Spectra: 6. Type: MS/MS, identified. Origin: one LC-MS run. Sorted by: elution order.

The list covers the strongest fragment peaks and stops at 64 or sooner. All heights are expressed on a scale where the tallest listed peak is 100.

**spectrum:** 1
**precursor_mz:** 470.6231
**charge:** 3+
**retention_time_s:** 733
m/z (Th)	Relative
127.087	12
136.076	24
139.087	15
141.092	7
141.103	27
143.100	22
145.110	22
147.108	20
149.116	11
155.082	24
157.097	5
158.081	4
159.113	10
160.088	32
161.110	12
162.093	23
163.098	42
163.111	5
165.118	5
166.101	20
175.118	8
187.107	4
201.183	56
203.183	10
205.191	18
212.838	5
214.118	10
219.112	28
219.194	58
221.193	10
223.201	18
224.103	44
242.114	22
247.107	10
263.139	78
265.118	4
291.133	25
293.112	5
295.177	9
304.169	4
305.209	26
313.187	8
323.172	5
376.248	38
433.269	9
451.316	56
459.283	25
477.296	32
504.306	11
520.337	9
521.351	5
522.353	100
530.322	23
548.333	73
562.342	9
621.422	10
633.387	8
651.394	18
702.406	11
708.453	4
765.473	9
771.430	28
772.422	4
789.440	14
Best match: [iTRAQ8plex]-ATAPGSVAK[iTRAQ8plex] (confidence 0.99)
Mods: an iTRAQ 8-plex tag on the N-terminus and an iTRAQ 8-plex tag on K9
Theoretical neutral mass: 1408.8499 Da
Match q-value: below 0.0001
Order not fixed by the main ion series: none
Identified fragments: int(PGS-H2O) 224.103, int(PGS) 242.114, intact tag 305.209, b1 376.248, y1 451.316, b2-H2O 459.283, b2 477.296, a3 520.337, y2 522.353, b3-H2O 530.322, b3 548.333, y3 621.422, b5 702.406, y4 708.453, y5 765.473, b6-H2O 771.430, b6 789.440

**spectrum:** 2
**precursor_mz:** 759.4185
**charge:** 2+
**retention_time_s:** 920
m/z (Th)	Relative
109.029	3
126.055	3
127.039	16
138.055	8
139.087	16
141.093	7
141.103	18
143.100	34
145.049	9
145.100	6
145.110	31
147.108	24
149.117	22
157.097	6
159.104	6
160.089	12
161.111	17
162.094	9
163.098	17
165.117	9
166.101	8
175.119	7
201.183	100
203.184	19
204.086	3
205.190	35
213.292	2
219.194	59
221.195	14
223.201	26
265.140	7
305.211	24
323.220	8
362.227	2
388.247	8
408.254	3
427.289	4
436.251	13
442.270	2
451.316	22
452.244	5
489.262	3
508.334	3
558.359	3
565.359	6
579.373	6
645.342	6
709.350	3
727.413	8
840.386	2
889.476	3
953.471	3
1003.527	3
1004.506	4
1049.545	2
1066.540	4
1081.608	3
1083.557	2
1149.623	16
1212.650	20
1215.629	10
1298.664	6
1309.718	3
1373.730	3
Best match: [iTRAQ8plex]-M[Oxidation]QEMLNK[iTRAQ8plex] (confidence 0.85) / [iTRAQ8plex]-MQEM[Oxidation]LNK[iTRAQ8plex] (confidence 0.05)
The peaks do not settle the modification site.
Mods: an iTRAQ 8-plex tag on the N-terminus, oxidation on M1 and an iTRAQ 8-plex tag on K7
Theoretical neutral mass: 1516.8203 Da
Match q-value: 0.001
Order not fixed by the main ion series: Q2-E3
Identified fragments, assuming the first: intact tag 305.211, y1 451.316, b1 452.244, y2 565.359, b3 709.350, parent-CH4SO^2 727.413, b4 840.386, b5-CH4SO 889.476, b5 953.471

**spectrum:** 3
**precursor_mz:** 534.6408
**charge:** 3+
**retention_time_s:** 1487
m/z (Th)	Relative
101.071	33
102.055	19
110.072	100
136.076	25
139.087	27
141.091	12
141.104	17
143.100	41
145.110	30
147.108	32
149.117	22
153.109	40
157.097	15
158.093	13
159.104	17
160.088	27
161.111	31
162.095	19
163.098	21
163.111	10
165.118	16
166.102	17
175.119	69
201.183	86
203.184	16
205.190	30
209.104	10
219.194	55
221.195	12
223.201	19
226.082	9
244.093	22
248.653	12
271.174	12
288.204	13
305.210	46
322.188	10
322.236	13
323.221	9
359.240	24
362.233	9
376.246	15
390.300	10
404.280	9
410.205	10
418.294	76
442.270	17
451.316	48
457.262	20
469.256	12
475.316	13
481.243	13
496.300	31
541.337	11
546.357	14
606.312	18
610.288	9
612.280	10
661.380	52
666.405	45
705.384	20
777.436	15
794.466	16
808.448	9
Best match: [iTRAQ8plex]-IQDFQGLHALR (confidence 0.99)
Mods: an iTRAQ 8-plex tag on the N-terminus
Theoretical neutral mass: 1600.8992 Da
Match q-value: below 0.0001
Order not fixed by the main ion series: G6-L7
Identified fragments: imm(Q) 101.071, imm(H) 110.072, y1-NH3 158.093, y1 175.119, y4^2 248.653, y2-NH3 271.174, y2 288.204, intact tag 305.210, int(LHA) 322.188, y3 359.240, a1 390.300, b1 418.294, y4 496.300, b2 546.357, b3 661.380, y6 666.405, b10-H2O^2 705.384, y7-NH3 777.436, y7 794.466, b4 808.448

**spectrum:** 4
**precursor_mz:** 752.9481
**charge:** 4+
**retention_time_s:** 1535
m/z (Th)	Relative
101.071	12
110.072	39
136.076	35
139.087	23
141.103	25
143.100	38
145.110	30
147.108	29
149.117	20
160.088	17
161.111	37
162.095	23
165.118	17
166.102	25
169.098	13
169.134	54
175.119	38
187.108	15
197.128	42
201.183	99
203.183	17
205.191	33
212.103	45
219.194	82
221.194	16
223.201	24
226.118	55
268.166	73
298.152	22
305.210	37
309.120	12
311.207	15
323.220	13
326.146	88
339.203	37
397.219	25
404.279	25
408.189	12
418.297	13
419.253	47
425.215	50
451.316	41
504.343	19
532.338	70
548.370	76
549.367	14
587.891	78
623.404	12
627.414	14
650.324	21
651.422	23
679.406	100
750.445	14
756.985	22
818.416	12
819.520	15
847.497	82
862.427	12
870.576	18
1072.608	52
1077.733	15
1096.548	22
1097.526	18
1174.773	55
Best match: [iTRAQ8plex]-NLFPAPQPNNVPVAAPPK[iTRAQ8plex]PK[iTRAQ8plex] (confidence 0.99)
Mods: an iTRAQ 8-plex tag on the N-terminus, an iTRAQ 8-plex tag on K18 and an iTRAQ 8-plex tag on K20
Theoretical neutral mass: 3007.7739 Da
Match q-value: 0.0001
Order not fixed by the main ion series: P4-A5, P6-Q7, P8-V11, P12-A14, P17-K18
Identified fragments: imm(Q) 101.071, int(PVA) 268.166, intact tag 305.210, int(PNN) 326.146, int(PVAA) 339.203, b1 419.253, int(PNNV) 425.215, y1 451.316, a2 504.343, b2 532.338, y2 548.370, y5^2 587.891, y6^2 623.404, int(PPK[iTRAQ8plex]) 627.414, int(PQPNNV) 650.324, b3 679.406, y9^2 756.985, b5 847.497, b7 1072.608, y4 1077.733, y5 1174.773

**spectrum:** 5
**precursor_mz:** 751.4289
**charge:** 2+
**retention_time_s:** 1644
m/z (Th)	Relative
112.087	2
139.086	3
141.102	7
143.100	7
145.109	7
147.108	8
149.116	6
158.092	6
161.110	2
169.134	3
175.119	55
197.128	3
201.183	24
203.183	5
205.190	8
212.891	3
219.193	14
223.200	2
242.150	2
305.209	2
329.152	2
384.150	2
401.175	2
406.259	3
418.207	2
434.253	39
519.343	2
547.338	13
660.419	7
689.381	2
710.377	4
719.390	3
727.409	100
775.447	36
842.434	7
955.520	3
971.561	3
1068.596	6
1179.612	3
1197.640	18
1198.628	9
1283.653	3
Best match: [iTRAQ8plex]-ELLDPVIQDR (confidence 0.99)
Mods: an iTRAQ 8-plex tag on the N-terminus
Theoretical neutral mass: 1500.8455 Da
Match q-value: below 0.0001
Order not fixed by the main ion series: P5-V6, Q8-D9
Identified fragments: imm(R-NH3) 112.087, y1-NH3 158.092, int(PV-CO) 169.134, y1 175.119, int(PV) 197.128, int(IQ) 242.150, intact tag 305.209, y3-NH3 401.175, a1 406.259, y3 418.207, b1 434.253, a2 519.343, b2 547.338, b3 660.419, y6-NH3 710.377, y6 727.409, b4 775.447, y7 842.434, y8 955.520, b6 971.561, y9 1068.596

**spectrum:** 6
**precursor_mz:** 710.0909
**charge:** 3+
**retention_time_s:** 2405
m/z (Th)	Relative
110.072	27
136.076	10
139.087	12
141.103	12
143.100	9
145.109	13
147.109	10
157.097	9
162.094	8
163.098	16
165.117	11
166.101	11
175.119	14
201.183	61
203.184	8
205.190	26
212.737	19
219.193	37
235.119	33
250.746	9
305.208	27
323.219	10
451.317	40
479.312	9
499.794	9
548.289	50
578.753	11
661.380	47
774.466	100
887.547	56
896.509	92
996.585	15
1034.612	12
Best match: [iTRAQ8plex]-GADILIFVVPHQFIVR (confidence 0.90)
Mods: an iTRAQ 8-plex tag on the N-terminus
Theoretical neutral mass: 2127.2511 Da
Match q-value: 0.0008
Order not fixed by the main ion series: G1-D3, P10-V15
Identified fragments: imm(H) 110.072, y1 175.119, int(PH) 235.119, b3 548.289, b4 661.380, b5 774.466, b6 887.547, y7 896.509, b7 1034.612

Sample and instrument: The sample was obtained from Acanthochromis polyacanthus. Sample conditions: material: whole brain; time: juvenile, 5 weeks old; extract: protein, tryptic peptides, SCX fractionated; mixed channels: control and elevated CO2 (short-term, long-term, inter-generational) for sensitive and tolerant parental phenotypes. Proteolysis was carried out with trypsin. The mass spectrometer used for acquisition was Q Exactive HF.